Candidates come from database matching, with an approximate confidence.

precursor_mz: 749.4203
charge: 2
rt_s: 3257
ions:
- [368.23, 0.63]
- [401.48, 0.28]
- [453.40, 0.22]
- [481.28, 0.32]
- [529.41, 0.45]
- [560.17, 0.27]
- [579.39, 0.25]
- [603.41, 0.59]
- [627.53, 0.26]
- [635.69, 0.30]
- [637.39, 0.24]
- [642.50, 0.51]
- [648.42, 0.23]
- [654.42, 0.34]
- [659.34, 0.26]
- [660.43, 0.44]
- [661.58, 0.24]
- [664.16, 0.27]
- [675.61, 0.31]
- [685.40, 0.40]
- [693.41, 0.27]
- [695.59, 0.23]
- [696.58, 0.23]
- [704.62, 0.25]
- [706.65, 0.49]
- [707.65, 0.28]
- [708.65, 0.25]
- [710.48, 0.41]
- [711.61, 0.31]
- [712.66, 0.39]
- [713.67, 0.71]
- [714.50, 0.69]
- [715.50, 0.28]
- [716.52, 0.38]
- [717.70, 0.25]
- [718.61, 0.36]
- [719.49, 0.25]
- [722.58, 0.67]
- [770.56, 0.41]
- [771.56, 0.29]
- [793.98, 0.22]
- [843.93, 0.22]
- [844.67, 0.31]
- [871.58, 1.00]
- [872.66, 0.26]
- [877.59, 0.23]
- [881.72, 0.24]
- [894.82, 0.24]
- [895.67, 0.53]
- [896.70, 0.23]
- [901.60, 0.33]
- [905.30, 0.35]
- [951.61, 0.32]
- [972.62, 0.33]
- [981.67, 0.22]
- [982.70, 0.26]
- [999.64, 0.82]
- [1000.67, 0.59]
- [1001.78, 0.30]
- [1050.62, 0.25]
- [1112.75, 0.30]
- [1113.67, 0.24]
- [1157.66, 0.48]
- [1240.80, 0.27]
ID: [+57.0215]-LGLGQQIQSQLQK
Match probability: 75%
Peak annotations:
ion	m/z
y5	603.41
b8	895.67
y10	1157.66
b6	654.42
y8	972.62
y7	844.67
b9	982.70
y10(2+)	579.39
b6-NH3	637.39
b8+i	896.70
b8-H2O	877.59

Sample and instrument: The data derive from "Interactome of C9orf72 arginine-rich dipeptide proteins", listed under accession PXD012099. Organism of origin: Drosophila melanogaster. Conditions of this sample: material: brain (adult neurons); genotype: elavGS-driven polyGR (90-100 repeats) with GSTAP tag; treatment: bait: polyGR; extract: tandem affinity purification (GSTAP). Proteins were cut into peptides with trypsin. These are CID spectra acquired on LTQ Orbitrap Velos. MS2 resolution: low (0.5 m/z tolerance).